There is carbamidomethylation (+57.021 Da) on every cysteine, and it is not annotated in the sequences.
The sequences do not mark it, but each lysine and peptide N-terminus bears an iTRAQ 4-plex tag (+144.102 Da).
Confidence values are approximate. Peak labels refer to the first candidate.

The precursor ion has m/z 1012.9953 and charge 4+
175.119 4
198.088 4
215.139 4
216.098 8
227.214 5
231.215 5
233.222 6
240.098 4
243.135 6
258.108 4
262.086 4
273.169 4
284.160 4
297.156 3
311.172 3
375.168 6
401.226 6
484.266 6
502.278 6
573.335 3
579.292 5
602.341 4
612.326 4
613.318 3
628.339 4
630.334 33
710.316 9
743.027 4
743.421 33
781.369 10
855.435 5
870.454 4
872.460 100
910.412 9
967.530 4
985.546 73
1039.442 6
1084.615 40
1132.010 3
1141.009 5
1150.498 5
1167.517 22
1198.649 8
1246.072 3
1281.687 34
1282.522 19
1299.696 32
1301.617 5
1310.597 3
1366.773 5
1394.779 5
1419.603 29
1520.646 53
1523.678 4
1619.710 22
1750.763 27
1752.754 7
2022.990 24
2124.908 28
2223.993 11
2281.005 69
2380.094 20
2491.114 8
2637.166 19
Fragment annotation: 175.119 (y1 +R), 579.292 (y5), 781.369 (y7 +AM), 910.412 (y8 +E), 1039.442 (y9 +E), 1167.517 (y10 +Q), 1282.522 (y11 +D), 1419.603 (y12 +H), 1520.646 (y13 +T), 1619.710 (y14 +V), 1750.763 (y15 +M), 2124.908 (y18 +TCI), 2223.993 (y19 +V), 2281.005 (y20 +G), 1141.009 (y20++), 2380.094 (y21 +V), 2637.166 (y23 +EQ), 273.169 (b1 +Q), 401.226 (b2 +Q), 502.278 (b3 +T), 630.334 (b4 +Q), 743.421 (b5 +L), 872.460 (b6 +E), 985.546 (b7 +L), 1084.615 (b8 +V), 1198.649 (b9 +N), 1299.696 (b10 +T), 1150.498 (y10-NH3), 1132.010 (y20-H2O++), 2491.114 (y22-NH3), 1246.072 (y22-NH3++), 1310.597 (y23-NH3++), 484.266 (b3-H2O), 612.326 (b4-H2O), 855.435 (b6-NH3), 967.530 (b7-H2O), 1281.687 (b10-H2O), 1394.779 (b11-H2O), 602.341 (a4), 198.088 (internal NT-H2O), 215.139 (internal TL), 216.098 (internal NT), 240.098 (internal EQ-H2O), 243.135 (internal LE), 258.108 (internal EQ), 262.086 (internal TC), 375.168 (internal TCI)
ID: QQTQLELVNTLEQVGVTCIMVTHDQEEAMTMATR
Posterior probability: 99%
PTMs: only the fixed ones
Precursor error: +0.6 ppm
Share of listed intensity explained: 89%
Measured neutral mass: 4047.952 Da
Order not fixed by the main ion series: E12-Q13, T17-I19, A28-M29, T30-T33

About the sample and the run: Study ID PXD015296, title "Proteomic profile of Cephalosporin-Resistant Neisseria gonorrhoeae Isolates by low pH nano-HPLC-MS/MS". The sample is from Neisseria gonorrhoeae. The proteins underwent trypsin digestion. Acquired on Q Exactive.